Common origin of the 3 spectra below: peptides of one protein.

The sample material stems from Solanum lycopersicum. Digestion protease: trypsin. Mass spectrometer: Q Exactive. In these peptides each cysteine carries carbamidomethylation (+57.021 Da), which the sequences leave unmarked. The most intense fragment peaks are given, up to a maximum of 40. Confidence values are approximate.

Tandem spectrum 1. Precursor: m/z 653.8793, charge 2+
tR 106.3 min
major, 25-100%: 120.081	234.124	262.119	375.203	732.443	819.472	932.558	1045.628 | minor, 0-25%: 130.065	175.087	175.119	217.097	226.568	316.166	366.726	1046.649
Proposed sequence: NFILSPLLSFR - 99%
Assignments: 120.081 Imm-F | 175.119 y1 | 234.124 a2 | 262.119 b2 | 366.726 y6 2+ | 375.203 b3 | 732.443 y6 | 819.472 y7 | 932.558 y8

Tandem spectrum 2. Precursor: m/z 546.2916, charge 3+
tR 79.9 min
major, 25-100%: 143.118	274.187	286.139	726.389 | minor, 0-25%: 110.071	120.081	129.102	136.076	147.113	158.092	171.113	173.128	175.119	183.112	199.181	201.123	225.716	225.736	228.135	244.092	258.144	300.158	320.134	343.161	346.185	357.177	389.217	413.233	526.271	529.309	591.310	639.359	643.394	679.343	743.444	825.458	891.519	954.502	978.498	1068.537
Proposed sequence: GIDGLLNEVSLHDVR - 99%
Assignments: 110.071 Imm-H | 143.118 a2 | 158.092 y1-NH3 | 171.113 b2 | 173.128 internal SL-CO | 175.119 y1 | 183.112 internal SL-H2O | 201.123 internal SL | 228.135 internal LN | 244.092 internal NE | 258.144 a3 | 274.187 y2 | 286.139 b3 | 343.161 b4 | 357.177 internal LNE | 389.217 y3 | 413.233 y7 2+ | 526.271 y4 | 591.310 y10 2+ | 639.359 y5 | 726.389 y6 | 825.458 y7 | 954.502 y8 | 1068.537 y9

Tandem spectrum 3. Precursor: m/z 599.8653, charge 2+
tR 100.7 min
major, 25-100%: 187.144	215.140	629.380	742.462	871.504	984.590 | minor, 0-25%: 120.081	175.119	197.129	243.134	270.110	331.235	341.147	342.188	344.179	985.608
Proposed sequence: ITLELPMILR - 99%
Assignments: 175.119 y1 | 187.144 a2 | 197.129 b2-H2O | 215.140 b2 | 243.134 internal LE | 344.179 internal TLE | 629.380 y5 | 742.462 y6 | 871.504 y7 | 984.590 y8

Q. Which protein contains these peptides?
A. Alpha-L-arabinofuranosidase B arabinose-binding domain-containing protein (LOC101244563, A0A3Q7JF75).

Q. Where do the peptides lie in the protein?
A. GIDGLLNEVSLHDVR (101-115), ITLELPMILR (603-612), NFILSPLLSFR (843-853).

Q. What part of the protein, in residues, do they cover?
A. 36 of 865 residues (4%).